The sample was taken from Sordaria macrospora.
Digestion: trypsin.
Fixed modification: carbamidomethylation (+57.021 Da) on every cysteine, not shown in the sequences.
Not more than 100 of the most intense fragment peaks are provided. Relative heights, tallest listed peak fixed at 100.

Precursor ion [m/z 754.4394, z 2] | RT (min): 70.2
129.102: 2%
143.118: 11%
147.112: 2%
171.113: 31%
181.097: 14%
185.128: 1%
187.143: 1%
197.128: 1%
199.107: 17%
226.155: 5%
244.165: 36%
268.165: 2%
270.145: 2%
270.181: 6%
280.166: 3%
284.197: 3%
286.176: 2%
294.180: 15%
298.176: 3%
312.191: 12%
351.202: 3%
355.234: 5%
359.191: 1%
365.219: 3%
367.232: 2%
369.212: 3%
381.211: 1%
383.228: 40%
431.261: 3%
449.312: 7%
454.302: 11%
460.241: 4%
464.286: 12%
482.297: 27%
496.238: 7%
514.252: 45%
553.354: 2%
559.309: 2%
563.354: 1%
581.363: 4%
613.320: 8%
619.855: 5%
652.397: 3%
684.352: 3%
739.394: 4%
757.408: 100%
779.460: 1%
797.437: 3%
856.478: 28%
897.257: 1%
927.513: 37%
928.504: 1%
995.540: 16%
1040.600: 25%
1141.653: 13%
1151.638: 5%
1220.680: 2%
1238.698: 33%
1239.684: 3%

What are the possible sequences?
GLVPTLAVPTVTDPK
Match confidence: 99%

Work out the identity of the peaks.
- y7, 757.408
- internal PTVTD, 514.252
- internal PTLA, 383.228
- y9, 927.513
- y2, 244.165
- y12, 1238.698
- b2, 171.113
- y8, 856.478
- internal PTLAV, 482.297
- y10, 1040.600
- internal PT, 199.107
- internal PTL-H2O, 294.180
- internal PT-H2O, 181.097
- y11, 1141.653
- internal PTL, 312.191
- a2, 143.118
- b3, 270.181
- y12^2, 619.855
- y2-H2O, 226.155
- y7-H2O, 739.394
- y4, 460.241
- b6, 581.363
- internal VPT-H2O, 280.166
- internal AVPT, 369.212
- internal LAV, 284.197
- b7, 652.397
- internal VPT, 298.176
- internal TLA, 286.176
- y5, 559.309
- internal AVP, 268.165
- y1-H2O, 129.102
- b4, 367.232
- y12-H2O, 1220.680
- y1, 147.112
- y3, 359.191
- internal VP, 197.128
- b6-H2O, 563.354
- internal LA, 185.128